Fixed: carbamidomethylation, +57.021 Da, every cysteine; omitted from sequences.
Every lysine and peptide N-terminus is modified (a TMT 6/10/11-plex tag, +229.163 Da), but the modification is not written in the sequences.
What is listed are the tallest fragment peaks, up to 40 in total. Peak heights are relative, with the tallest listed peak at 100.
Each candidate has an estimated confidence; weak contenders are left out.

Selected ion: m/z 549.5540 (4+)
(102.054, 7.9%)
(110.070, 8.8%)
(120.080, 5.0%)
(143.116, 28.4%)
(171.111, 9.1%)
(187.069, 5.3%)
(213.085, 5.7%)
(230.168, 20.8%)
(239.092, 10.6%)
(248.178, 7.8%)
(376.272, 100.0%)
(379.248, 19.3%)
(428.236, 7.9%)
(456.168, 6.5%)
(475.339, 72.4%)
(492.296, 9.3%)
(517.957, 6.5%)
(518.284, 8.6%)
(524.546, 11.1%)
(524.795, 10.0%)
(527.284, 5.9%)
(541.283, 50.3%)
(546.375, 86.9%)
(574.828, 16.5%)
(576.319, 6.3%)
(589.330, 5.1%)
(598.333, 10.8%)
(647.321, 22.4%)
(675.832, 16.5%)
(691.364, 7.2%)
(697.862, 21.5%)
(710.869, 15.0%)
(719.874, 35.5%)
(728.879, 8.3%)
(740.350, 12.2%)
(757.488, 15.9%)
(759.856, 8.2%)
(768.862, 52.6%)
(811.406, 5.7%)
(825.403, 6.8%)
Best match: KTS[Phospho]PEPDGEGIAVK (90%); KT[Phospho]SPEPDGEGIAVK (10%)
Positional isomers that this scan does not fully resolve.
Modified residues: phosphorylation on S3
Calculated mass: 2194.1855 Da
Matched intensity: 80%
Bond coverage: 9 of 13
From protein: Interferon regulatory factor 2-binding protein 2-B (irf2bp2b, Q7T2G1)
Residues: 266-279
Neutral mass: 2194.187 Da
Order not fixed by the main ion series: K1-S3, P4-E5, P6-D7
Annotated peaks (best match): 376.272 is y(1)+, 546.375 is y(3)+, 475.339 is y(2)+, 768.862 is b(10)++, 541.283 is b(5)++, 719.874 is b(10)-H3PO4++, 143.116 is int. GI-CO, 647.321 is b(7)++, 230.168 is whole tag, 379.248 is b(3)-H3PO4++, 675.832 is b(8)++, 757.488 is b(3)-H3PO4+, 740.350 is b(9)++, 598.333 is b(7)-H3PO4++, 492.296 is b(5)-H3PO4++, 171.111 is int. GI, 759.856 is b(10)-H2O++, 102.054 is imm E, 428.236 is b(3)++, 691.364 is b(9)-H3PO4++, 825.403 is b(11)++, 456.168 is int. PDGEG, 213.085 is int. PD, 187.069 is int. GE

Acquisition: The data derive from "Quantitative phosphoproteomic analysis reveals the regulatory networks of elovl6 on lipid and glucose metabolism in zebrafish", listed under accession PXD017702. The sample material stems from Danio rerio. Experimental condition: material: liver; extract: IMAC phosphopeptide enrichment; tmt mix: wild type and elovl6 knockout livers. Peptides were generated by digestion with trypsin. MS/MS on Q Exactive Plus, fragmentation by HCD.